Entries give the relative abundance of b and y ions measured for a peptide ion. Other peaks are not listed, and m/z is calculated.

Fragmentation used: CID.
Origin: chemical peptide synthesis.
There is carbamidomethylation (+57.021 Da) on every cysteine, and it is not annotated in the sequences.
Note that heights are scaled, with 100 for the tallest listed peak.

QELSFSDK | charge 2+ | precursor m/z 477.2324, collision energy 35
349.172 80 y3
413.203 10 y7²⁺
496.240 80 y4
583.272 100 y5
696.356 40 y6

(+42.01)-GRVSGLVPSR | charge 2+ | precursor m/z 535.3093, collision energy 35
175.119 18 y1
256.140 23 b2
262.151 3 y2
306.677 4 b6²⁺
314.692 2 y6²⁺
355.209 3 b3
356.211 1 b7²⁺
358.208 1 y7²⁺
359.204 54 y3
404.737 3 b8²⁺
407.743 3 y8²⁺
442.241 9 b4
448.253 3 b9²⁺
458.272 23 y4
485.793 8 y9²⁺
499.262 6 b5
571.356 10 y5
612.346 18 b6
628.378 43 y6
711.415 100 b7
715.410 49 y7
808.468 2 b8
814.478 38 y8
895.500 29 b9

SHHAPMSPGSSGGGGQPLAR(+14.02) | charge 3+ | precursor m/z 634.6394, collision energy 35
189.135 3 y1
225.098 3 b2
235.658 1 y4²⁺
260.172 3 y2
356.709 2 y7²⁺
362.157 3 b3
373.256 2 y3
374.663 4 b7²⁺
385.219 3 y8²⁺
413.730 7 y9²⁺
423.190 2 b8²⁺
433.194 15 b4
451.701 10 b9²⁺
457.246 10 y10²⁺
470.309 68 y4
495.217 20 b10²⁺
500.762 5 y11²⁺
530.247 24 b5
538.733 29 b11²⁺
567.243 21 b12²⁺
577.799 100 y13²⁺
595.754 20 b13²⁺
598.367 12 y5
621.315 32 y14²⁺
624.265 24 b14²⁺
652.775 16 b15²⁺
655.389 18 y6
661.287 15 b6
712.410 18 y7
716.805 91 b16²⁺
735.362 24 y16²⁺
748.320 25 b7
769.432 27 y8
770.880 17 y17²⁺
821.873 4 b18²⁺
826.453 34 y9
839.410 8 y18²⁺
857.392 5 b19²⁺
902.394 4 b9
913.485 12 y10
989.426 5 b10
1000.517 3 y11
1057.538 2 y12
1076.458 3 b11
1133.479 1 b12
1154.591 1 y13
1304.544 1 b15

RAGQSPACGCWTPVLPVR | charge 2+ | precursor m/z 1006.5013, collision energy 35
371.240 19 y3
413.226 7 b4
484.324 15 y4
500.258 15 b5
666.782 7 b12²⁺
668.347 7 b7
680.445 52 y6
715.309 15 b13²⁺
756.876 7 y13²⁺
781.493 19 y7
800.392 7 y14²⁺
821.385 4 b15²⁺
828.378 15 b8
869.911 7 b16²⁺
885.400 19 b9
892.932 11 y16²⁺
919.445 4 b17²⁺
928.451 11 y17²⁺
967.572 33 y8
1045.430 15 b10
1127.603 15 y9
1184.625 37 y10
1231.510 19 b11
1332.557 78 b12
1344.655 15 y11
1415.692 7 y12
1512.745 74 y13
1528.678 41 b14
1599.777 15 y14
1641.762 100 b15
1784.857 22 y16
1837.884 52 b17
1855.894 37 y17